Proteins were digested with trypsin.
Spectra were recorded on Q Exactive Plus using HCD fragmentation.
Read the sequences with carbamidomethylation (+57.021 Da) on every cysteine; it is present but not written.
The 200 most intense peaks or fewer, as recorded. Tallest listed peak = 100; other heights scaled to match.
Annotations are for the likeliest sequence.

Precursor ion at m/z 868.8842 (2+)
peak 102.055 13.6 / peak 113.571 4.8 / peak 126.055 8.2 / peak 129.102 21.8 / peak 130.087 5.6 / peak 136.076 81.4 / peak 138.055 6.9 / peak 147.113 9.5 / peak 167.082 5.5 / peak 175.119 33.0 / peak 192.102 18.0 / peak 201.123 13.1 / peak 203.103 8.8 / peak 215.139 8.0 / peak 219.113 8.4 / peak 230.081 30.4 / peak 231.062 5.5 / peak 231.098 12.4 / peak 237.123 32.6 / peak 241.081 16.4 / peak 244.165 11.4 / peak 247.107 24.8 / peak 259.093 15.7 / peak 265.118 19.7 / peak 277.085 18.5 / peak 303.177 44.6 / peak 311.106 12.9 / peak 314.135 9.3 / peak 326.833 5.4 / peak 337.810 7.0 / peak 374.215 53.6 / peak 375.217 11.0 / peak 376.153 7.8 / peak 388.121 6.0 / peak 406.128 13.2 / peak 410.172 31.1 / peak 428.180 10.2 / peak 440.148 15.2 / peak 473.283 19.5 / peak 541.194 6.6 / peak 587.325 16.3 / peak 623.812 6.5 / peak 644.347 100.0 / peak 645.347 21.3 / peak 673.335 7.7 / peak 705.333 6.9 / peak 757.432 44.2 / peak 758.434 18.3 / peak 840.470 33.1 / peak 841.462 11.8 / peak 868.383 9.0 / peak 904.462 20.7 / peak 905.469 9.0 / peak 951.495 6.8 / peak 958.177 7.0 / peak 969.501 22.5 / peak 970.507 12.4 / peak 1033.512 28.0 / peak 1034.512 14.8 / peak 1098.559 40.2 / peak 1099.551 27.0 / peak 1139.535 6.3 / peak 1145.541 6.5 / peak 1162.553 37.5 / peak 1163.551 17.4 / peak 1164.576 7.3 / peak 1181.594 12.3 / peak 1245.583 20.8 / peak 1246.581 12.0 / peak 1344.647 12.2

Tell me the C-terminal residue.
Arginine (R)

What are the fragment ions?
175.119: y1+ | 303.177: y3+ | 374.215: y4+ | 473.283: y5+ | 587.325: y6+ | 644.347: y7+ | 757.432: y8+ | 904.462: y9+ | 1033.512: y10+ | 1162.553: y11+ | 265.118: b2+ | 428.180: b3+ | 840.470: y9-CH4SO+ | 1098.559: y11-CH4SO+ | 1245.583: y12-CH4SO+ | 247.107: b2-H2O+ | 410.172: b3-H2O+ | 237.123: a2+ | 231.098: internal-EE-CO | 241.081: internal-EE-H2O | 259.093: internal-EE | 277.085: internal-M(+15.99)E | 311.106: internal-YM(+15.99) | 406.128: internal-M(+15.99)EE | 440.148: internal-YM(+15.99)E | 541.194: internal-TYM(+15.99)E | 102.055: immonium E | 136.076: immonium Y | 375.217: y4+ 13C | 645.347: y7+ 13C | 758.434: y8+ 13C | 905.469: y9+ 13C | 1034.512: y10+ 13C | 1163.551: y11+ 13C | 1246.581: y12-CH4SO+ 13C

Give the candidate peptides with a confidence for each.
{"YTYM(+15.99)EEM(+15.99)LGNVAGAR": 0.99}

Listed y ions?
y1, y3, y4, y5, y6, y7, y8, y9, y10 and y11.

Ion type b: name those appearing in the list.
b2 and b3.

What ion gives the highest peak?
m/z 644.347 represents y7+, namely the last 7 residues (GNVAGAR), charge 1+.